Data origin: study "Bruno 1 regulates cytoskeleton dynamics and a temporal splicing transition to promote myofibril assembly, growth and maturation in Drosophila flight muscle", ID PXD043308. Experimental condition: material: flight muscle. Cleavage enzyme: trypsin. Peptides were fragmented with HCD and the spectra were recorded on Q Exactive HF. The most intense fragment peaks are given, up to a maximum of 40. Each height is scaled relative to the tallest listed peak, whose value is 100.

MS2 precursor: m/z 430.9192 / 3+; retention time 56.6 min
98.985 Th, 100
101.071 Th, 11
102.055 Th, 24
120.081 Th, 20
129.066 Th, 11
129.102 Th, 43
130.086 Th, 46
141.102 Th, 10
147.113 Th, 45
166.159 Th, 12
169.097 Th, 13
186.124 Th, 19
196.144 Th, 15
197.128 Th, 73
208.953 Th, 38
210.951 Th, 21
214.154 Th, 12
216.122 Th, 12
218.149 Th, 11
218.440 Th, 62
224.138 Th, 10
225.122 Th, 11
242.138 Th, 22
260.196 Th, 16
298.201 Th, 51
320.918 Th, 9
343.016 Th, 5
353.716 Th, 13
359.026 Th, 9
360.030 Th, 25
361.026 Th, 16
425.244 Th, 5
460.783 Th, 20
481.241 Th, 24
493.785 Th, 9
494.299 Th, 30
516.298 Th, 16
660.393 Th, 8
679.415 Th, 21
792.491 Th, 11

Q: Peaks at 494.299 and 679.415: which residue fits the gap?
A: Spacing 185.116 -> lysine (K) with carbamidomethylation, residue mass 185.116.

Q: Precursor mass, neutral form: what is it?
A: 1289.736 Da, calculated as (m/z − 1.00728) × 3.

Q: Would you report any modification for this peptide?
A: Yes, it has carbamidomethylation on K7.

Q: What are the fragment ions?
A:
ion	m/z
a1	101.071
imm E	102.055
imm F	120.081
y1-H2O	129.102
y1-NH3	130.086
y1	147.113
a2	214.154
b2-H2O	224.138
b2-NH3	225.122
y2	260.196
prec-NH3 3+	425.244
y8 2+	460.783
b5-H2O	481.241
y4	494.299
y9-H2O 2+	516.298
y5	679.415
y6	792.491

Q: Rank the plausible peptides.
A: QLEGALK[+57.0215]SFLK (highly likely, 90%)

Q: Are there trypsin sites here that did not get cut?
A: There are none.

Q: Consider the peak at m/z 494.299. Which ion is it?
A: m/z 494.299 is y4: the last 4 residues (SFLK), charge 1+.